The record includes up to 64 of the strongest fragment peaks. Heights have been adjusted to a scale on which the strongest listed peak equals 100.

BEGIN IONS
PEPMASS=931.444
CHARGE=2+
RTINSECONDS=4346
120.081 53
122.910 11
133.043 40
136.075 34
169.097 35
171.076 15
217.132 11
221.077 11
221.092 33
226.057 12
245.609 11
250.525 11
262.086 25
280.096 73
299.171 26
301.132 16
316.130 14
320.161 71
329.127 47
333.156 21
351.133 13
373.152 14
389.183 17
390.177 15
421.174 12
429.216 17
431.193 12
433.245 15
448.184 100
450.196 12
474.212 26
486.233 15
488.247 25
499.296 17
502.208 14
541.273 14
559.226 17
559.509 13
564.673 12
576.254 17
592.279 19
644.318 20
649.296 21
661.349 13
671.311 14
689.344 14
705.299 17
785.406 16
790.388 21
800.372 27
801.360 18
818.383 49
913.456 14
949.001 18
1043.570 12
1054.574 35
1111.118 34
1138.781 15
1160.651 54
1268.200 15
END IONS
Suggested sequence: GYVLFSVGPFAFEPAC[+57.0215]T
Match probability: 85%
Mods: carbamidomethylation on C16; Molecular formula: C89H124N18O24S; Explained intensity: 37%; Bond coverage: 6 of 16; Specificity: one end was not made by the enzyme
Peaks accounted for: {"448.184": "y(4)", "280.096": "y(2)", "320.161": "b(3)", "120.081": "imm. F", "329.127": "PAC[+57.0215] internal", "133.043": "imm. C(cam)", "136.075": "imm. Y", "221.092": "b(2)", "262.086": "y(2)-H2O", "592.279": "PFAFE internal", "433.245": "b(4)", "351.133": "y(3)"}

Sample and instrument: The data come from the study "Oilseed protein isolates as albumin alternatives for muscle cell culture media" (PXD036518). Proteins were subjected to digestion with trypsin. MS2 spectra: HCD, acquired on Orbitrap Exploris 480.